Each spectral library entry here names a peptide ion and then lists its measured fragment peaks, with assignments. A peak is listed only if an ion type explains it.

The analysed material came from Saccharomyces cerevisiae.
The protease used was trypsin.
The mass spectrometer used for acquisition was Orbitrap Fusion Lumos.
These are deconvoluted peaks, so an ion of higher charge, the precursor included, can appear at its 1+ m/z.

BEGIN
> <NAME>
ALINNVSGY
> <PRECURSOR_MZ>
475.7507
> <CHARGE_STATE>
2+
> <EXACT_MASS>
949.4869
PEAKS
* 182.081	100 [y1]
* 185.129	19 [b2]
* 186.124	5 [internal NV-CO]
* 187.108	3 [internal VS]
* 214.119	5 [internal NV]
* 221.092	2 [y2-H2O]
* 228.135	11 [internal IN]
* 229.093	19 [internal NN]
* 239.103	64 [y2]
* 298.213	5 [b3]
* 326.135	16 [y3]
* 328.162	17 [internal NNV]
* 342.178	15 [internal INN]
* 412.256	4 [b4]
* 415.195	3 [internal NNVS]
* 441.247	6 [internal INNV]
* 509.272	11 [b5-NH3]
* 526.299	17 [b5]
* 608.342	5 [b6-NH3]
* 625.368	10 [b6]
* 695.373	3 [b7-NH3]
* 752.395	2 [b8-NH3]
END
P(correct): 99%

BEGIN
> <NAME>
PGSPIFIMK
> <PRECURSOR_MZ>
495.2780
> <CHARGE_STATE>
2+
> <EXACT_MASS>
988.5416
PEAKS
* 183.150	8 [internal PI-CO]
* 211.144	10 [internal PI]
* 214.119	5 [a3]
* 224.103	4 [b3-H2O]
* 233.165	3 [internal IF-CO]
* 242.114	36 [b3]
* 260.143	4 [y2-H2O]
* 261.160	6 [internal IF]
* 278.154	34 [y2]
* 280.166	6 [internal SPI-H2O]
* 298.177	3 [internal SPI]
* 339.167	3 [b4]
* 355.198	5 [internal GSPI]
* 358.213	27 [internal PIF]
* 374.726	12 [y6++]
* 391.238	18 [y3]
* 424.256	5 [a5]
* 434.241	2 [b5-H2O]
* 445.245	8 [internal SPIF]
* 452.251	14 [b5]
* 471.297	18 [internal PIFI]
* 538.307	32 [y4]
* 571.325	8 [a6]
* 581.310	11 [b6-H2O]
* 599.320	33 [b6]
* 602.338	6 [internal PIFIM]
* 651.391	11 [y5]
* 684.409	5 [a7]
* 694.394	5 [b7-H2O]
* 712.404	11 [b7]
* 748.444	68 [y6]
* 817.466	20 [y7-H2O]
* 835.476	36 [y7]
* 874.487	11 [y8-H2O]
* 892.497	100 [y8]
* 989.551	34 [precursor]
END
P(correct): 99%

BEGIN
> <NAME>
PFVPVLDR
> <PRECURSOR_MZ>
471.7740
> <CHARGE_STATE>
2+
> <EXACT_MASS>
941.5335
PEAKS
* 197.129	4 [internal VP]
* 217.134	41 [a2]
* 245.129	53 [b2]
* 273.120	1 [y2-NH3]
* 310.213	2 [internal PVL]
* 344.197	7 [b3]
* 386.204	3 [y3-NH3]
* 403.231	2 [y3]
* 425.240	2 [internal PVLD]
* 502.299	3 [y4]
* 581.342	1 [y5-H2O]
* 582.326	4 [y5-NH3]
* 599.352	100 [y5]
* 681.395	1 [y6-NH3]
* 698.420	30 [y6]
* 845.488	21 [y7]
END
P(correct): 99%